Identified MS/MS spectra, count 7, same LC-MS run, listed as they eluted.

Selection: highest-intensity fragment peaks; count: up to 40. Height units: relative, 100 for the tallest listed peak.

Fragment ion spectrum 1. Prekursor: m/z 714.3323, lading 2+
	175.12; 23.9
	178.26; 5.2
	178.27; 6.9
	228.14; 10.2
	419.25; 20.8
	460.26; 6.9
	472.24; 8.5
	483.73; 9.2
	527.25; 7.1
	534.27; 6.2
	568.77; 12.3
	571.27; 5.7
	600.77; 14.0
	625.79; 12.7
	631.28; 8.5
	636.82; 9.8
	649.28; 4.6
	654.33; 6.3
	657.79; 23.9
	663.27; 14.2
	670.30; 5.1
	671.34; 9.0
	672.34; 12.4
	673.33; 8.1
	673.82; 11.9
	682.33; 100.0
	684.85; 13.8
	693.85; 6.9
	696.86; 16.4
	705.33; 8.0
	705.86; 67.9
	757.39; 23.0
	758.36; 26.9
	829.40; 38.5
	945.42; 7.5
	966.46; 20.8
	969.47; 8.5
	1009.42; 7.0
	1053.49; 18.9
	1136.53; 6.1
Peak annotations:
682.33,p-CH4SO++
829.40,y7
758.36,y6
175.12,y1
657.79,y11++
966.46,y8
419.25,y3
1053.49,y9
600.77,y10++
625.79,y11-CH4SO++
568.77,y10-CH4SO++
228.14,b2
483.73,y8++
671.34,y5
705.33,p-H2O++
945.42,b9-CH4SO
527.25,y9++
1009.42,b9
534.27,y4
1136.53,y10-CH4SO
670.30,b6
649.28,y11-NH3++
Interpretation: INM[+15.9949]SHASHDLMR
ID confidence: 0.99
Another precursor seems to contribute: GIVTDRDPDRER [z=2] - y3 460.26, y5 672.34, b7 757.39, b9 969.47

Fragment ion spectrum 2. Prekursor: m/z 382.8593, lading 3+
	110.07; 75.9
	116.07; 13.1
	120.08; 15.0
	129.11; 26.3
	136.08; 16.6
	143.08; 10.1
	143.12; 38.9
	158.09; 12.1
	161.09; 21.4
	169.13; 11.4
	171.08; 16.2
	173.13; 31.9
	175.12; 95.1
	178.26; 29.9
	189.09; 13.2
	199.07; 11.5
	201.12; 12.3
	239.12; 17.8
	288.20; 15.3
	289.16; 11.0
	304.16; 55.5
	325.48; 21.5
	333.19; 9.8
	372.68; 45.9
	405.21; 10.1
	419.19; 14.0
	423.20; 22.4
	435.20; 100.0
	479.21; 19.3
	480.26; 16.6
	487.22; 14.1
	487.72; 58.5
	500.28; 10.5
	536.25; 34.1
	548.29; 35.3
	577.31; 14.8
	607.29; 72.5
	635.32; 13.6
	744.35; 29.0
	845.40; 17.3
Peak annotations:
175.12,y1
110.07,imm. H
607.29,y5
304.16,y2
372.68,y6++
536.25,y4
173.13,int SL-CO
744.35,y6
423.20,y7++
161.09,a2
239.12,int TH
845.40,y7
171.08,b2-H2O
189.09,b2
201.12,int SL
158.09,y1-NH3
405.21,y3
Interpretation: TSLTHAMTER
ID confidence: 0.99

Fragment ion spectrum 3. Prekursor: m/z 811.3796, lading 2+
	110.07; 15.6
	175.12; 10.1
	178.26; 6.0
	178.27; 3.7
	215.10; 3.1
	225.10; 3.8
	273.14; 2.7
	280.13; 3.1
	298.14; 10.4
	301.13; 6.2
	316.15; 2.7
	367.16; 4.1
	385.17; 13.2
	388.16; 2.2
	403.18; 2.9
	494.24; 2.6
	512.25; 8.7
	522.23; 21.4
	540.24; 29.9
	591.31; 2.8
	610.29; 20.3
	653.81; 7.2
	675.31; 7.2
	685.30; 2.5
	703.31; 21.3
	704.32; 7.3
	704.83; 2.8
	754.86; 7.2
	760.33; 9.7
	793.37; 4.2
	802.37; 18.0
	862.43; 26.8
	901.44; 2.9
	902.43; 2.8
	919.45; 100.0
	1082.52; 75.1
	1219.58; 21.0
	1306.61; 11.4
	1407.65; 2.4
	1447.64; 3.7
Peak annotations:
919.45,y9
1082.52,y10
540.24,b5
862.43,y8
522.23,b5-H2O
703.31,b6
1219.58,y11
610.29,y11++
802.37,p-H2O++
110.07,imm. H
385.17,b4-H2O
1306.61,y12
298.14,b3-H2O
175.12,y1
760.33,b7
512.25,a5
754.86,y14++
653.81,y12++
675.31,a6
301.13,int HY
225.10,int SH
1447.64,b14
215.10,b2
901.44,y9-H2O
403.18,b4
902.43,y9-NH3
591.31,y5
316.15,b3
273.14,int HY-CO
685.30,b6-H2O
1407.65,y13
388.16,int SHY
Interpretation: [+42.0106]-ATTSHYGPSSSSLER
ID confidence: 0.99

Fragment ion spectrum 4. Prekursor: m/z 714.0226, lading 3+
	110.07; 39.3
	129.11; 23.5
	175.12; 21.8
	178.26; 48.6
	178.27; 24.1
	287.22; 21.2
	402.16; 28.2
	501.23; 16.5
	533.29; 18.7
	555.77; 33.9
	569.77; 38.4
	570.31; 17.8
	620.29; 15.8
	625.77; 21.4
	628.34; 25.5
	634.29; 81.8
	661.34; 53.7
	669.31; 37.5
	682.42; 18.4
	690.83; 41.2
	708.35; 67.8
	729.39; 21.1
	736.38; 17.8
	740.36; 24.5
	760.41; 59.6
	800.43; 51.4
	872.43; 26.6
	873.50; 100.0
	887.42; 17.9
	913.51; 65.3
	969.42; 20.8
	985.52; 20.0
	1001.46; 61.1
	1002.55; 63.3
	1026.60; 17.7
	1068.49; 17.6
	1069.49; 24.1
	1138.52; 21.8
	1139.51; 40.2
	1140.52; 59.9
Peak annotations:
873.50,y7
634.29,b10++
708.35,p-NH3+++
1001.46,b8
760.41,y6
661.34,y5
690.83,b11++
110.07,imm. H
569.77,b9++
669.31,b5
740.36,b6
175.12,y1
1138.52,b9
625.77,b10-NH3++
985.52,y8-NH3
533.29,y4
887.42,b7
570.31,y9++
736.38,y12++
501.23,b8++
Interpretation: YRHPDAFNHELVQAWTR
ID confidence: 0.99
Another precursor seems to contribute: ASNEIIATPIENR [z=2] - b4 402.16, y5 628.34, y6 729.39, y7 800.43, y8 913.51, y9 1026.60

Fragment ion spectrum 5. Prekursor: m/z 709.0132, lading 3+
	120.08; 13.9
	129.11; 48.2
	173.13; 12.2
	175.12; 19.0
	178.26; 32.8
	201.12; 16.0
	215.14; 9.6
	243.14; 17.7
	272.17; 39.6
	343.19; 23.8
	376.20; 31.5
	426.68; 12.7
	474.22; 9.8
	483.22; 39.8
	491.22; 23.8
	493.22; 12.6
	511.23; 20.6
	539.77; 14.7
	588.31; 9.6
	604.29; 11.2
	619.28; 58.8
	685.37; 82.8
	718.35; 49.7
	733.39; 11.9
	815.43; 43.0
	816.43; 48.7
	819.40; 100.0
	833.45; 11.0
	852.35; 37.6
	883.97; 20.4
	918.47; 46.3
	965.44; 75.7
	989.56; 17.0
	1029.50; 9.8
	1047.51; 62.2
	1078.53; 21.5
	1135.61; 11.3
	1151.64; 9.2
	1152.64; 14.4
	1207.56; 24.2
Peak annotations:
819.40,y8
965.44,b9
1047.51,y10
619.28,y6
718.35,y7
918.47,y9
483.22,b9++
852.35,b8
376.20,y4
1207.56,b11
491.22,y5
1078.53,b10
511.23,b5
175.12,y1
243.14,int IE
201.12,int VT
539.77,b10++
426.68,b8++
493.22,b5-H2O
173.13,int VT-CO
604.29,b11++
474.22,b9-H2O++
1029.50,y10-H2O
215.14,int IE-CO
Interpretation: TNHSAPEDLIEVTVQDGGSR
ID confidence: 0.99

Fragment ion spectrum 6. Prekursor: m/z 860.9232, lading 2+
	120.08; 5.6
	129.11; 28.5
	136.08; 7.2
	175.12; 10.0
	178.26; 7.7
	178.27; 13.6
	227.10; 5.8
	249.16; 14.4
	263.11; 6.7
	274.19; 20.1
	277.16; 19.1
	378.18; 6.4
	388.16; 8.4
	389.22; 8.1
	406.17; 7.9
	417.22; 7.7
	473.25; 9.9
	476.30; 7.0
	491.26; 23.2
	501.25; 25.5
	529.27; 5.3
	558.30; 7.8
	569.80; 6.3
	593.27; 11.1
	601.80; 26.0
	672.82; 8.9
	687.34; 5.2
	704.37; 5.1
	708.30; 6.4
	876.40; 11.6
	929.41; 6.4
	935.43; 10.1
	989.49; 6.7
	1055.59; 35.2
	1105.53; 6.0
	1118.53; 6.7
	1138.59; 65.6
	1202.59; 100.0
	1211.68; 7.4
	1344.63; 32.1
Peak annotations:
1202.59,y11
1138.59,y11-CH4SO
601.80,y11++
501.25,b6-H2O
274.19,y2
593.27,y5
935.43,y8
175.12,y1
388.16,b5-H2O
389.22,y3
406.17,b5
708.30,y6
378.18,a5
569.80,y11-CH4SO++
1105.53,y10
120.08,imm. F
529.27,y5-CH4SO
Interpretation: GSGFGIPGIQVDGM[+15.9949]DVR
ID confidence: 0.99

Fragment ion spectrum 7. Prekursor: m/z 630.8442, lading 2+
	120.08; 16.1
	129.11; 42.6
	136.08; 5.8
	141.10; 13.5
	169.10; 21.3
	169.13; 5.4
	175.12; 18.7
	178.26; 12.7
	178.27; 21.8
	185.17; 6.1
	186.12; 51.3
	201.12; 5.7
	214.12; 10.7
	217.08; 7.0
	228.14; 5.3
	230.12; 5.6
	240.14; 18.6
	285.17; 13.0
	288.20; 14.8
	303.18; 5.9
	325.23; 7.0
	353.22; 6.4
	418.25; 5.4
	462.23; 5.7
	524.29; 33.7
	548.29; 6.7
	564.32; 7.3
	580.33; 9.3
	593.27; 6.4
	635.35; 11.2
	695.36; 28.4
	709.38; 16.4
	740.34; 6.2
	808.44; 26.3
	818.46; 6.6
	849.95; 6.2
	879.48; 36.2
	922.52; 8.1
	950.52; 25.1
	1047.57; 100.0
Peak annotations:
1047.57,y9
186.12,a2
879.48,y7
524.29,y9++
695.36,y5
808.44,y6
950.52,y8
169.10,int PA
175.12,y1
240.14,int PAA
120.08,imm. F
288.20,y2
141.10,int PA-CO
214.12,b2
548.29,y4
353.22,int PAAI
Interpretation: NVPAAIFEMLR
ID confidence: 0.99

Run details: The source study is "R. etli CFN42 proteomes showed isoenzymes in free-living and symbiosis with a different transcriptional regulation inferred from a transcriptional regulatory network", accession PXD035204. The sample was obtained from Rhizobium etli CFN 42. Experimental condition: strain: CFN42; material: bacteroids from root nodules; setting: symbiosis with Phaseolus vulgaris; time: 18 days post-inoculation. Protease for the digest: trypsin. The mass spectrometer used was LTQ, with HCD as the fragmentation method.